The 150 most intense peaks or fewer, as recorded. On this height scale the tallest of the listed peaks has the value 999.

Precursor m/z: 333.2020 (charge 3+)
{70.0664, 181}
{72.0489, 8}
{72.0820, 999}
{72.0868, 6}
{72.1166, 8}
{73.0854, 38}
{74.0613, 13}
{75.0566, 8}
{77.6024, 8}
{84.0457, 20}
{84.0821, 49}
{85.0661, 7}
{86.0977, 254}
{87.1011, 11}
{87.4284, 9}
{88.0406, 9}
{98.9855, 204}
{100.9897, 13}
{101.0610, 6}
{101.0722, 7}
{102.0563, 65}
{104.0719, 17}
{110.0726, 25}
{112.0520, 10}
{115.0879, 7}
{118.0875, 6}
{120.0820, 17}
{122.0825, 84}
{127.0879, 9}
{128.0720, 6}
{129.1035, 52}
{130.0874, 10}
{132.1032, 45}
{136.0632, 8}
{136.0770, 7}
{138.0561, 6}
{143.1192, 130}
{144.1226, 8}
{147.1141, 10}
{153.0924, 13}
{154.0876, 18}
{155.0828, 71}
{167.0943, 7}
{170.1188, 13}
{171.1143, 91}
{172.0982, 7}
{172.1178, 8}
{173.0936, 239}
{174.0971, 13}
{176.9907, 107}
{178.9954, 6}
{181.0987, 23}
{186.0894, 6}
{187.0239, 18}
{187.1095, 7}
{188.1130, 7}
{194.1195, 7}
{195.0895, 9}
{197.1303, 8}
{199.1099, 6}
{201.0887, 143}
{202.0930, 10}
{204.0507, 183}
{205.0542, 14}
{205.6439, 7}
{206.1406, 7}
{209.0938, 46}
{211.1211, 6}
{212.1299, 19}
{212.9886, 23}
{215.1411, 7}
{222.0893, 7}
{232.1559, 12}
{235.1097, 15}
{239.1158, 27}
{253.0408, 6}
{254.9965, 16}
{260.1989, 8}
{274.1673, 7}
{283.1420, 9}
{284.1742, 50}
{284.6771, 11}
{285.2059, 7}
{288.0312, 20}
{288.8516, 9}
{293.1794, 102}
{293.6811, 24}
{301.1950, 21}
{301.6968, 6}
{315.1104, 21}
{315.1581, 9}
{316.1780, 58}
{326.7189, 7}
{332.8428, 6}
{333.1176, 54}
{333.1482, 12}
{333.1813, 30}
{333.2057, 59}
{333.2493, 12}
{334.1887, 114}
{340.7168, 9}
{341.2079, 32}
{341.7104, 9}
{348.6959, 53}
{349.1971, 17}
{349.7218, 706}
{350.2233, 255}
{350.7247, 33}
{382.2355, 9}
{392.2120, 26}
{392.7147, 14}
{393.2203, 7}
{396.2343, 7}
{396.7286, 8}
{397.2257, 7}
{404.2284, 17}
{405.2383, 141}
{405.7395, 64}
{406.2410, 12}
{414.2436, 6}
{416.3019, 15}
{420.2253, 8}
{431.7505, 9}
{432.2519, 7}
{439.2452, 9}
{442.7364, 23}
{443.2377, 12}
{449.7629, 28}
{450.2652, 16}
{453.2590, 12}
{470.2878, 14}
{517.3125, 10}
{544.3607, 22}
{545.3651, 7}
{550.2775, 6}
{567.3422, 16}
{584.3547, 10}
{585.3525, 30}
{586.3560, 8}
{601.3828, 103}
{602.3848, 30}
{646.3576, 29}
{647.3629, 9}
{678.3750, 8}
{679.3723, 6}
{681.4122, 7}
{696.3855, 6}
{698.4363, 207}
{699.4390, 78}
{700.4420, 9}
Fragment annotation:
* 132.1032 = y1 +I
* 260.1989 = y2 +K
* 416.3019 = y3 +R
* 544.3607 = y4 +Q
* 601.3828 = y5 +G
* 301.1950 = y5(2+)
* 698.4363 = y6 +P
* 349.7218 = y6(2+)
* 414.2436 = y7(2+) +E
* 449.7629 = y8(2+) +A
* 171.1143 = b2 +VA
* 584.3547 = y5-NH3
* 681.4122 = y6-NH3
* 341.2079 = y6-NH3(2+)
* 405.2383 = y7-H2O(2+)
* 143.1192 = a2
* 333.2057 = p(3+)
* 127.0879 = internal PG-CO
* 155.0828 = internal PG
* 173.0936 = internal AE-CO
* 186.0894 = internal GQ
* 201.0887 = internal AE
* 283.1420 = internal PGQ
* 285.2059 = internal RK
* 439.2452 = internal PGQR
* 470.2878 = internal GQRK
* 567.3422 = internal PGQRK
* 70.0664 = P immonium
* 72.0820 = V immonium
* 84.0457 = E-H2O immonium
* 84.0821 = K-NH3 immonium
* 86.0977 = L/I immonium
* 101.0722 = Q immonium
* 102.0563 = E immonium
* 73.0854 = V immonium+i
* 87.1011 = L/I immonium+i
* 144.1226 = a2+i
* 172.1178 = b2+i
* 174.0971 = internal AE-CO+i
* 202.0930 = internal AE+i
* 301.6968 = y5(2+)+i
* 341.7104 = y6-NH3(2+)+i
* 350.2233 = y6(2+)+i
* 350.7247 = y6(2+)+2i
* 405.7395 = y7-H2O(2+)+i
* 406.2410 = y7-H2O(2+)+2i
* 450.2652 = y8(2+)+i
* 545.3651 = y4+i
* 602.3848 = y5+i
* 699.4390 = y6+i
* 700.4420 = y6+2i
Putative peptide: VAEPGQRKI
Match probability: 0.99
Mass error: +12.5 ppm
Matched intensity: 67%
Cleavages seen: 8 of 8
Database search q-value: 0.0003
Protein match: Pumilio homolog 1 (PUM1, Q14671)
Residues: 1131-1139
Species: Homo sapiens
Measured neutral mass: 996.584 Da

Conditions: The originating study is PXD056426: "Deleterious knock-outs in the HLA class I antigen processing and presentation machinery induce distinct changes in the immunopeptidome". The sample was sourced from Homo sapiens. Recorded for this sample: strain: HAP1; material: cultured cells; extract: HLA class I immunopeptides (W6/32 immunoprecipitation). No protease was added before measurement. Spectra were acquired by HCD fragmentation; the instrument was Q Exactive HF.